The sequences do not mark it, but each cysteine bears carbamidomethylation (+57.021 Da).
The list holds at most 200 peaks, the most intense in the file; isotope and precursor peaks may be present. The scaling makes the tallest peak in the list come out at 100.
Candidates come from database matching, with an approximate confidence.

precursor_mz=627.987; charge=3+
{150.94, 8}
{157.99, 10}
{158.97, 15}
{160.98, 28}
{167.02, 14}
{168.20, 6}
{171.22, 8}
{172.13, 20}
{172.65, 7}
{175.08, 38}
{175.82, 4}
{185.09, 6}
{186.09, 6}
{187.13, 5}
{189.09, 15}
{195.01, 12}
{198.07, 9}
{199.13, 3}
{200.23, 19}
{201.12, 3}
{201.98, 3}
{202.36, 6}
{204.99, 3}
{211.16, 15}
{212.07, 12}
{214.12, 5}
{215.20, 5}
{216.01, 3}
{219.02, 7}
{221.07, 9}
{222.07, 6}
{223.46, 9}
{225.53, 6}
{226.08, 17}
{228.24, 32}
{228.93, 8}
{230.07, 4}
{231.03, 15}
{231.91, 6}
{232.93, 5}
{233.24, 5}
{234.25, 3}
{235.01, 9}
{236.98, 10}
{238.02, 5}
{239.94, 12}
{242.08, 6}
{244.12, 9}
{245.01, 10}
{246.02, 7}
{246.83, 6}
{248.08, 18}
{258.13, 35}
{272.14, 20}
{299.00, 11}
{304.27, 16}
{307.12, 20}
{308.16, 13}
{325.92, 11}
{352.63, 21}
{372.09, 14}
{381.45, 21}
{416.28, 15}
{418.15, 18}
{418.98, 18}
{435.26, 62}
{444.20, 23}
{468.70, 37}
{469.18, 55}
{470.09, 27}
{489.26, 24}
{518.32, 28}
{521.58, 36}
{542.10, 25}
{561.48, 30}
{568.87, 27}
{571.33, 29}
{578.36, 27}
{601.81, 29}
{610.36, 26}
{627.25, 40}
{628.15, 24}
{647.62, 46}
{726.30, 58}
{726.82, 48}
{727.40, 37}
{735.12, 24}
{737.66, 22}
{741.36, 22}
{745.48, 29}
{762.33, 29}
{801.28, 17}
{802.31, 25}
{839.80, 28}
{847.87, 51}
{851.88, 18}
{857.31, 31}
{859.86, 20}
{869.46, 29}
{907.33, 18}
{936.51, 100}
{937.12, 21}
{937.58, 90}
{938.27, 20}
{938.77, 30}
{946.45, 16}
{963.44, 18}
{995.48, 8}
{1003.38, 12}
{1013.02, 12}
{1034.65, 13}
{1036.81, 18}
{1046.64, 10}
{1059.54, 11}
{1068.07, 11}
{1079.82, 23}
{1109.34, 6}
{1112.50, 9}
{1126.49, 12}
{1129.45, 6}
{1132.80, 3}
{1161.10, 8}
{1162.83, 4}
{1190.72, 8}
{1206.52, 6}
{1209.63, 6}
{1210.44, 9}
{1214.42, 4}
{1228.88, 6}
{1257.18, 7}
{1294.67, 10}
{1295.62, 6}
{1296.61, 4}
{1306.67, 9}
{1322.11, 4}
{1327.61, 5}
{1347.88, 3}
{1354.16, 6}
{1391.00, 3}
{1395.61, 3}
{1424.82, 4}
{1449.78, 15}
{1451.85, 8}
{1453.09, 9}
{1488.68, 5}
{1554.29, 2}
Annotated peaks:
| m/z | ion |
|---|---|
| 175.08 | y1 |
| 189.09 | b2 |
| 418.15 | y3-NH3 |
| 435.26 | y3 |
| 468.70 | y7^2+ |
| 518.32 | y8^2+ |
| 571.33 | b7-H2O |
| 647.62 | y11^2+ |
| 726.30 | y5 |
| 726.82 | y13^2+ |
| 762.33 | y14^2+ |
| 847.87 | y16^2+ |
| 936.51 | y7 |
| 946.45 | b11 |
| 1206.52 | y10 |
| 1451.85 | y13 |
Top candidate: STGNAGTSGNVPIYKPYR
Confidence: very high
Other contenders: none in contention
Chemical formula: C82H128N24O27; Bond coverage: 10 of 17; Neutral mass: 1880.939 Da; Peptide ends: one end was not made by the enzyme; Order not fixed by the main ion series: S1-T2, G3-N4, G6-T7, G9-N10, P12-I13, Y14-K15, P16-Y17

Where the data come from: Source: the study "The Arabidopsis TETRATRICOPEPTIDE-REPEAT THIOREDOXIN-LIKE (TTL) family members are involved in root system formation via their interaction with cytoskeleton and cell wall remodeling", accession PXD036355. The specimen is from Arabidopsis thaliana. The sample: material: seedlings (2-week-old); extract: anti-GFP immunoprecipitate. Proteolysis: trypsin. The spectra were recorded on Orbitrap Fusion. Fragment m/z values are accurate only to about 0.5.